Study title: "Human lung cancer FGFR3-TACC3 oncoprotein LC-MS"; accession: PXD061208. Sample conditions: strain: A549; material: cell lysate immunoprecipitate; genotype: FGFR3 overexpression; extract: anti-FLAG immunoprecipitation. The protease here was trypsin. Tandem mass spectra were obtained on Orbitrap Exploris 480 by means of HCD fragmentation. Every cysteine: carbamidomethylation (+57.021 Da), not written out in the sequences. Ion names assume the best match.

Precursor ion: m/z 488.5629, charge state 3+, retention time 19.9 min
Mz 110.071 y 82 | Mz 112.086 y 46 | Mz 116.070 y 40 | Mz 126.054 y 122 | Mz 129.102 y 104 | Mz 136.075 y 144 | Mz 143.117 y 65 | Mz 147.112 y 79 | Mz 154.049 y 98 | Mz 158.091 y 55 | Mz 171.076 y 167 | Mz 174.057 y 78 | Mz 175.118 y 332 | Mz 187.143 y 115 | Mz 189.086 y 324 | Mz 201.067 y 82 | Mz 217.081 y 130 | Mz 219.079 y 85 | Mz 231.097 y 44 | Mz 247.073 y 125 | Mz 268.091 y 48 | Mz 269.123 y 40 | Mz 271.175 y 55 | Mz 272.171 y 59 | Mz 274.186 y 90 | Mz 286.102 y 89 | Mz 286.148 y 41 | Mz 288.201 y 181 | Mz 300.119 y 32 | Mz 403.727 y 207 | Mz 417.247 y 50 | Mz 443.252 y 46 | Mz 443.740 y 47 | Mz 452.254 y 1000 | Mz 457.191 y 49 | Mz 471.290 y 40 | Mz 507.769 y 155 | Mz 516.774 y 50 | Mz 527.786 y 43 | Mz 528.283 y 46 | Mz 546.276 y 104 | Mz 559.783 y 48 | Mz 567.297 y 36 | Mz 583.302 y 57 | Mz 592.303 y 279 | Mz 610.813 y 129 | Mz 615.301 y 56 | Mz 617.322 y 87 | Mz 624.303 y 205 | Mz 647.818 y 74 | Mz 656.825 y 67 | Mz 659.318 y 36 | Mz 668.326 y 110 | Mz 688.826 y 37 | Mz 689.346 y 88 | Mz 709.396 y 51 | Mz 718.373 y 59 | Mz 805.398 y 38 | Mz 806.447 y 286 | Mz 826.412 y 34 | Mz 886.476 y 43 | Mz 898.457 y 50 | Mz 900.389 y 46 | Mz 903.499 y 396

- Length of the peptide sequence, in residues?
  12 amino acid residues.

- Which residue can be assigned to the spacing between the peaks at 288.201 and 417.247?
  Here the gap is 129.046, a match for glutamate (E) with its residue mass of 129.043.

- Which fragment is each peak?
  y1 = 175.12, a2 = 189.09, y10-CH4SO^2 = 592.30, y10^2 = 624.30, y2 = 288.20, b2 = 217.08, y5 = 617.32, y11-CH4SO^2 = 656.83, y6 = 718.37, y10-H2O^2 = 615.30, y1-NH3 = 158.09, y2-NH3 = 271.18, y3 = 417.25, y8-CH4SO = 898.46, y9^2 = 559.78, b8-H2O = 900.39, y9-CH4SO^2 M+1 = 528.28, R-NH3 immonium = 112.09, y9-CH4SO^2 = 527.79, y11^2 = 688.83

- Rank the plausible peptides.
    SEERPM[Oxidation]TAEELR [99%]